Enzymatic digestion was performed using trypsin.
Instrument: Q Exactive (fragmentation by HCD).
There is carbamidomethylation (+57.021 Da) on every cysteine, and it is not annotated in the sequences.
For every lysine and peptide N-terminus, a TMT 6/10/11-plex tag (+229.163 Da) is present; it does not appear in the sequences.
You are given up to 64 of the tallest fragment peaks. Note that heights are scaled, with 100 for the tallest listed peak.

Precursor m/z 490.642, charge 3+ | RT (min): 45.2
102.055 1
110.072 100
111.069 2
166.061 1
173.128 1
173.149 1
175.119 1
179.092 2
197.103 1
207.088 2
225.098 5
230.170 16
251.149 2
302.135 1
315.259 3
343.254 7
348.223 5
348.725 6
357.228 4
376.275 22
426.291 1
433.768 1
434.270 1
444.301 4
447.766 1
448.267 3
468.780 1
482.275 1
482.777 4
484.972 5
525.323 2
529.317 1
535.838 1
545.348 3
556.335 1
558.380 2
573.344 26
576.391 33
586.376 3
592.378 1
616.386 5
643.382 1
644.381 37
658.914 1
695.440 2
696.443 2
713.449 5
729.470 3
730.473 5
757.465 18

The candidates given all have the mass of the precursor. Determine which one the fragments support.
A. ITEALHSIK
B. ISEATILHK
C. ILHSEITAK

A

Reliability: confident, 99%
Marked peaks: E immonium 102.06 | H immonium 110.07 | internal-HS-CO 197.10 | internal-HS-H2O 207.09 | internal-HS 225.10 | whole tag 230.17 | internal-LH 251.15 | internal-TEA 302.14 | a1 315.26 | b1 343.25 | y4-H2O 2+ 348.22 | y4 2+ 357.23 | y1 376.28 | b2-H2O 426.29 | b2 444.30 | b6 2+ 447.77 | b7-H2O 2+ 482.28 | a3 545.35 | y3-H2O 558.38 | b3 573.34 | y3 576.39 | a4 616.39 | b4 644.38 | y4-H2O 695.44 | y4 713.45 | a5 729.47 | b5 757.47